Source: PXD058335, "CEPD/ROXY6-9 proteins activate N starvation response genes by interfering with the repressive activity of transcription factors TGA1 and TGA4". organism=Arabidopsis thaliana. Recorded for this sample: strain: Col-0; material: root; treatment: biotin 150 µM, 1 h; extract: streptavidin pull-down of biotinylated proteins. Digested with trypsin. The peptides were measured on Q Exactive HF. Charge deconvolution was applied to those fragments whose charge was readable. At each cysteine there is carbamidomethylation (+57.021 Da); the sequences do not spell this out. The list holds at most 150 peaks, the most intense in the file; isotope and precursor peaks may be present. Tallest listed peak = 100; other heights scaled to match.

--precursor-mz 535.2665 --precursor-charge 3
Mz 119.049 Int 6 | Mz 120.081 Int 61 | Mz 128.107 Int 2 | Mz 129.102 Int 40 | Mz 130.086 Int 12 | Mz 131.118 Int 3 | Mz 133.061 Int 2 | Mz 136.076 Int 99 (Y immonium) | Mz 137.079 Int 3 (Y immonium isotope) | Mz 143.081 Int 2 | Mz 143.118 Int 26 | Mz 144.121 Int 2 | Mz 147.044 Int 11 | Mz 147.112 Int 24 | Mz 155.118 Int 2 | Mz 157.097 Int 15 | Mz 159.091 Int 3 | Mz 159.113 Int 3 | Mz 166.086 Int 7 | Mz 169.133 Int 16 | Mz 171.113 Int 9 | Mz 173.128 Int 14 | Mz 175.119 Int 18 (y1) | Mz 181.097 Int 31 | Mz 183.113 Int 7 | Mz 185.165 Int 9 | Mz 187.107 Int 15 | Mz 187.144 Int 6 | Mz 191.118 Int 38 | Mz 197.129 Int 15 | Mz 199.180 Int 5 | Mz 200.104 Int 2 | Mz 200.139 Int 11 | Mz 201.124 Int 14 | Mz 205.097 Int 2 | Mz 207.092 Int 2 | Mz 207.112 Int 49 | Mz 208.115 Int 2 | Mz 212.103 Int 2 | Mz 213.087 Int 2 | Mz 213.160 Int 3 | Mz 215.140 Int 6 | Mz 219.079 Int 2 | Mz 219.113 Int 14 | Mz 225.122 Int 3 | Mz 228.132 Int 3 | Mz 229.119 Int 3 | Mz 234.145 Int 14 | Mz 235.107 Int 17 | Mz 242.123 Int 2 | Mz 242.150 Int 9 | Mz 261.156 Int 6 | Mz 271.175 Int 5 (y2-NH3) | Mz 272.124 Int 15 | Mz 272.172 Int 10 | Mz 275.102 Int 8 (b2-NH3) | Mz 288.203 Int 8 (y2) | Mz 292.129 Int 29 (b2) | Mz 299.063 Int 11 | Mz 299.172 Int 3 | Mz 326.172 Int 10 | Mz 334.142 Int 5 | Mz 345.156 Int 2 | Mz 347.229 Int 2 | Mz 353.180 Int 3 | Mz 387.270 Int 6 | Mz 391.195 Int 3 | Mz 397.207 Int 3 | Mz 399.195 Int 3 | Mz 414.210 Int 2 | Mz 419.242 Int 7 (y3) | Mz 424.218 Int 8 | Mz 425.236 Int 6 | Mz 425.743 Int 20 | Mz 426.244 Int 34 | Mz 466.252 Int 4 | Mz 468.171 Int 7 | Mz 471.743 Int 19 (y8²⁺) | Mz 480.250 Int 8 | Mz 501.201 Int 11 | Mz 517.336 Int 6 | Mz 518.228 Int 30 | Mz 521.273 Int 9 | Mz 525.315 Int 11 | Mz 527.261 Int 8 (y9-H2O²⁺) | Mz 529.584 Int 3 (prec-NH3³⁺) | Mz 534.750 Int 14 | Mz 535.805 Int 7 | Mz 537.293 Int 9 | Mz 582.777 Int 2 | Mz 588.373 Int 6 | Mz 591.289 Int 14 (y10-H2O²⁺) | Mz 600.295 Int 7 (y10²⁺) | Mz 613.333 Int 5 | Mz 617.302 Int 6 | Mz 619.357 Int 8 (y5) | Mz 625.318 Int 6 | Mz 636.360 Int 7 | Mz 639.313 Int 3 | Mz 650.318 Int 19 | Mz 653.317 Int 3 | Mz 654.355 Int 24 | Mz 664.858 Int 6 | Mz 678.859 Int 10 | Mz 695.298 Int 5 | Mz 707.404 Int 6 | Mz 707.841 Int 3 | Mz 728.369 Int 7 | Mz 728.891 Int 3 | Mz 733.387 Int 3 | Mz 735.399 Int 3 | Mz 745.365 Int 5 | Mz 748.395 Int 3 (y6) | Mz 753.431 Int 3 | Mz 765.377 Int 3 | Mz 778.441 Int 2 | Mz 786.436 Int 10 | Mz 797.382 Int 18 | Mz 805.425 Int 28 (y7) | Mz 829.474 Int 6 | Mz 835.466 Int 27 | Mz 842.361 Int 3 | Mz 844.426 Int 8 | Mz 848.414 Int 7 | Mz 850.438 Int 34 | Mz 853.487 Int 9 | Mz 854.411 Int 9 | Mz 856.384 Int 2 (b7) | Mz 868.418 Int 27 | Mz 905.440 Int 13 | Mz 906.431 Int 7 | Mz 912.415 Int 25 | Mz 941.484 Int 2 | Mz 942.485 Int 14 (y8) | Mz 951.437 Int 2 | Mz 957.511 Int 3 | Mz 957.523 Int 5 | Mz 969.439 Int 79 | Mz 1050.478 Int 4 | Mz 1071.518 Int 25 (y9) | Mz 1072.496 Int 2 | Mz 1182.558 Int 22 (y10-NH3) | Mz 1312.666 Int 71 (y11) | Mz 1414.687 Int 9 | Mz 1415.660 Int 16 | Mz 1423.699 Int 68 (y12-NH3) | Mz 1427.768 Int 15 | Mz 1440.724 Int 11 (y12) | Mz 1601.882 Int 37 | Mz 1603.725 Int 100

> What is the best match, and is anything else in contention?
YQLQEHGESIMLR
Certainty: 0.99
Alternative assignments: nothing close

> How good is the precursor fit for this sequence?
Expected m/z 535.2681; deviation -3.0 ppm.